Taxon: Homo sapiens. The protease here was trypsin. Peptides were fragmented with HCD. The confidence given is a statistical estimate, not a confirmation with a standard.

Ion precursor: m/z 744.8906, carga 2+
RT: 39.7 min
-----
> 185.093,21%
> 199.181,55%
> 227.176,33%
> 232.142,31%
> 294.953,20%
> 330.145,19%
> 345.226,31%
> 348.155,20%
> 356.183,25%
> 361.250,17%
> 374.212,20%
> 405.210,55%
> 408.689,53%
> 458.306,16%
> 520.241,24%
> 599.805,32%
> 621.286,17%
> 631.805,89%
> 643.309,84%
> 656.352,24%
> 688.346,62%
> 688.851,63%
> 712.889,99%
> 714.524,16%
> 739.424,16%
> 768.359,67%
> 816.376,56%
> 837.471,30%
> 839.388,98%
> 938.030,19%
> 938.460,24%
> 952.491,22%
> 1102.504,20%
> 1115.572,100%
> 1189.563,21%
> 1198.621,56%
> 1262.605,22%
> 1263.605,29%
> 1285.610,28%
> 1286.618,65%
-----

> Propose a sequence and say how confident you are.
IIM[Oxidation]YDQNHLLGR
Est. probability: 99%
Alternatives: none

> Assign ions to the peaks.
a2 = 199.181, b2 = 227.176, y2 = 232.142, y3 = 345.226, b3 = 374.212, y10-CH4SO(2+) = 599.805, y10(2+) = 631.805, y11-CH4SO(2+) = 656.352, y11(2+) = 688.346, y11(2+) M+1 = 688.851, precursor-CH4SO(2+) = 712.889, y7 = 837.471, y8 = 952.491, y9 = 1115.572, y10 = 1262.605, y10 M+1 = 1263.605